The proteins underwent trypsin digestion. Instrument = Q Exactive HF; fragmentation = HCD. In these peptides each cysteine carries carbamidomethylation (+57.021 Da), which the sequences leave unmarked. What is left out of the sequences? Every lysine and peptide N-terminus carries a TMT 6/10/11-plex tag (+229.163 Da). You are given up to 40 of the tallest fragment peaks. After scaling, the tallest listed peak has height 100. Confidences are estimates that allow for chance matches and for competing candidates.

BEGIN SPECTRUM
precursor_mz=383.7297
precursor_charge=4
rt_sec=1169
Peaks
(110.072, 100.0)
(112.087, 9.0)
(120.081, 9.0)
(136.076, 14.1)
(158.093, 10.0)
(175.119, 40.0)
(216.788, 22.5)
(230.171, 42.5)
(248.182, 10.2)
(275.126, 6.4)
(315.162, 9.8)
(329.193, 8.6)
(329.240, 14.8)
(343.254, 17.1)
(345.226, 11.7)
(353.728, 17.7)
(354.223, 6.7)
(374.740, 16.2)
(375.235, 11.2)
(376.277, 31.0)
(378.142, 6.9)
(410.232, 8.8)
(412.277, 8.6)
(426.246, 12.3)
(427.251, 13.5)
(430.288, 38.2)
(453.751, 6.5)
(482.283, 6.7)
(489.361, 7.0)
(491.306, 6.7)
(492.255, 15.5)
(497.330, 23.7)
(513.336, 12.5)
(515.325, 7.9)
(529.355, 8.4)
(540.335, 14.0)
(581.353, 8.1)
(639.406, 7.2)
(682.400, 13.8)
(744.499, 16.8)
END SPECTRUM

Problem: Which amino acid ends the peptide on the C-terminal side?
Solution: Arginine (R)

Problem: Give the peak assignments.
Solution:
  175.119 y1 +R
  345.226 y3 +GI
  482.283 y4 +H
  581.353 y5 +V
  682.400 y6 +T
  410.232 y7^2 +H
  453.751 y8^2 +S
  329.240 b1 +V
  430.288 b2 +T
  529.355 b3 +V
  158.093 y1-17
  412.277 b2-18
  110.072 immonium H
  112.087 immonium R-17
  230.171 whole tag

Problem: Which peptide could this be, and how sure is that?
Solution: VTVPSHTVHGIR [99%]

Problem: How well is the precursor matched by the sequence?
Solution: The computed m/z is 383.7281; the error is therefore +4.1 ppm.

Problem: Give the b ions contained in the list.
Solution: b1, b2 and b3.

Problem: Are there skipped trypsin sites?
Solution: Missed cleavages: none.